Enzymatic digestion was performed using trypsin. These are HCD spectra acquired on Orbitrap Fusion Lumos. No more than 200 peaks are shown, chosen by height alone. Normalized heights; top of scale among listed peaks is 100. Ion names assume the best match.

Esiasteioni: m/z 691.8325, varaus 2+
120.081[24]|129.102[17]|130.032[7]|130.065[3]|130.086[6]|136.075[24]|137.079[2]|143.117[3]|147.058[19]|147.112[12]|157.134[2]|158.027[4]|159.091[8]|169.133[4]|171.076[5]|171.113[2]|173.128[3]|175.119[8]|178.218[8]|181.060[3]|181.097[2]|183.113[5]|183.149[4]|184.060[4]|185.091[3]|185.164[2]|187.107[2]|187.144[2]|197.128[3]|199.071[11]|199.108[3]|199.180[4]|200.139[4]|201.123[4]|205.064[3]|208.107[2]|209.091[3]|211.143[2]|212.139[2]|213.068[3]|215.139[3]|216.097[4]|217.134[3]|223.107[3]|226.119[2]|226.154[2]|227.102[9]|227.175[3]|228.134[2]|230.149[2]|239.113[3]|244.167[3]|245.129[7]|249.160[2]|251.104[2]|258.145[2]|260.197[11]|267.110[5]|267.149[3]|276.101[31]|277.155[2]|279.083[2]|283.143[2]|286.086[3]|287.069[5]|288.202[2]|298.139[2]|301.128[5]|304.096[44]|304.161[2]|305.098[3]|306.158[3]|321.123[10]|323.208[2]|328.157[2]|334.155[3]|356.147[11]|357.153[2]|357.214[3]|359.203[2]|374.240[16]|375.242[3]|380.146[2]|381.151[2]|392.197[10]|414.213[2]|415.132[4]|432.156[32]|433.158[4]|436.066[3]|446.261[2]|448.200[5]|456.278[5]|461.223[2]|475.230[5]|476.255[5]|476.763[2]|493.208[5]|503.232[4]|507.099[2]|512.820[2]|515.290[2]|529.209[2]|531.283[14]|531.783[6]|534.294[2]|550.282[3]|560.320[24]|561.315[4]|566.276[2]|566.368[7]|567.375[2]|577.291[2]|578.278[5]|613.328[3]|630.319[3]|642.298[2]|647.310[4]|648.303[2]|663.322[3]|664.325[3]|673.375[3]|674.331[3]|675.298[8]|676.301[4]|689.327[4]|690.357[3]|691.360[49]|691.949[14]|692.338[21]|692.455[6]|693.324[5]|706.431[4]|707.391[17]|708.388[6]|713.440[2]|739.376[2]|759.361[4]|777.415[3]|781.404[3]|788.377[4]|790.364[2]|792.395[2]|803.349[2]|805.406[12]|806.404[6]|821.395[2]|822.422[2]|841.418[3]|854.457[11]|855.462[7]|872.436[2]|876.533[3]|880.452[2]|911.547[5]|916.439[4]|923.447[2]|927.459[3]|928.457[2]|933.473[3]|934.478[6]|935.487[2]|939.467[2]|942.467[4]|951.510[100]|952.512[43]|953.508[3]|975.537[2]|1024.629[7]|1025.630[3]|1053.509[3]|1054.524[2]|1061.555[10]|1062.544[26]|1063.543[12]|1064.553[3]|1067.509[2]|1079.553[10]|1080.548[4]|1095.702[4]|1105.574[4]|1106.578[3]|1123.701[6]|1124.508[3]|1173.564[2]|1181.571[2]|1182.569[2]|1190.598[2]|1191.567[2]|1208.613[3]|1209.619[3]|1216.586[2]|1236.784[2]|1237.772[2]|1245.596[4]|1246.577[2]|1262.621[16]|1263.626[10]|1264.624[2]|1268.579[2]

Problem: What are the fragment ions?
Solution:
| m/z | ion |
|---|---|
| 120.081 | F immonium |
| 129.102 | y1-H2O+ |
| 130.086 | y1-NH3+ |
| 147.058 | a1+ |
| 147.112 | y1+ |
| 159.091 | W immonium |
| 200.139 | int. NI-CO |
| 217.134 | int. PF-CO |
| 226.119 | int. QP |
| 228.134 | int. NI |
| 245.129 | int. PF |
| 260.197 | y2+ |
| 276.101 | a2+ |
| 286.086 | b2-H2O+ |
| 301.128 | int. WN |
| 304.096 | b2+ |
| 305.098 | b2+ 13C |
| 306.158 | int. FW-CO |
| 334.155 | int. FW |
| 357.214 | y3-NH3+ |
| 374.240 | y3+ |
| 375.242 | y3+ 13C |
| 392.197 | int. PFF |
| 414.213 | int. WNI |
| 415.132 | b3-NH3+ |
| 432.156 | b3+ |
| 433.158 | b3+ 13C |
| 448.200 | int. FWN |
| 476.255 | y7++ |
| 529.209 | b4+ |
| 560.320 | y4+ |
| 578.278 | int. PFFW |
| 707.391 | y5+ |
| 805.406 | int. PFFWNI |
| 806.404 | int. PFFWNI 13C |
| 854.457 | y6+ |
| 855.462 | y6+ 13C |
| 934.478 | y7-NH3+ |
| 935.487 | y7-NH3+ 13C |
| 951.510 | y7+ |
| 952.512 | y7+ 13C |
| 953.508 | y7+ 13C2 |
| 1062.544 | y8-NH3+ |
| 1063.543 | y8-NH3+ 13C |
| 1064.553 | y8-NH3+ 13C2 |
| 1190.598 | y9-H2O+ |
| 1208.613 | y9+ |
| 1209.619 | y9+ 13C |

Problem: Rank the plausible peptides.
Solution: C(pam)EQPFFWNIK
Match confidence: highly likely

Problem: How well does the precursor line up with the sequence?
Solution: Error in ppm: +1.1 (calculated m/z 691.8317).

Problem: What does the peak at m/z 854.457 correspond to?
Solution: m/z 854.457 = y6+; the last 6 residues (FFWNIK), charge 1+.